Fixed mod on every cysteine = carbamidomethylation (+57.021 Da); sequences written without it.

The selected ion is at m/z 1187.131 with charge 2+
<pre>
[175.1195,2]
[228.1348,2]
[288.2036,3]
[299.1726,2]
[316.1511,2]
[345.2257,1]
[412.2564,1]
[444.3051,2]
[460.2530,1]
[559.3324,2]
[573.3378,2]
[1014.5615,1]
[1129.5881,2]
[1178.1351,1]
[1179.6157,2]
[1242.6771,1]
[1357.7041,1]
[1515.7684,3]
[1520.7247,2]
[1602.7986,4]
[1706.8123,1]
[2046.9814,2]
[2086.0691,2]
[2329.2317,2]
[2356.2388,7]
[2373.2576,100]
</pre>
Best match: VAQLIATNEVLQNFSADDLRR
ID confidence: fairly high, 90%
Alternatives: -
Monoisotopic mass: 2372.2448 Da
Share of listed intensity explained: 73%
Cleavages seen: 5 of 20
Protein: Tellurite resistance protein TerB (SRIMR7_20440, A0ABY3Z327)
Protein's organism: Streptomyces rimosus
Fragment annotation: 175.1195 y1+; 299.1726 b3+; 412.2564 b4+; 444.3051 y3+; 559.3324 y4+; 1178.1351 precursor-H2O++; 2373.2576 precursor+

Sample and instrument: Sampled organism(s): Streptomyces rimosus subsp. rimosus. Glass-bead lysis in ammonium bicarbonate, trifluoroethanol, DTT/iodoacetamide, trypsin digestion, SepPak cleanup; nanoLC C18 67 min gradient on Q Exactive Plus, data-dependent top 10 HCD; MaxQuant label-free quantification. Experimental condition: material: cells. The proteins had been digested by trypsin. Processing: isotope clusters collapsed and converted to charge 1; other peaks left as measured.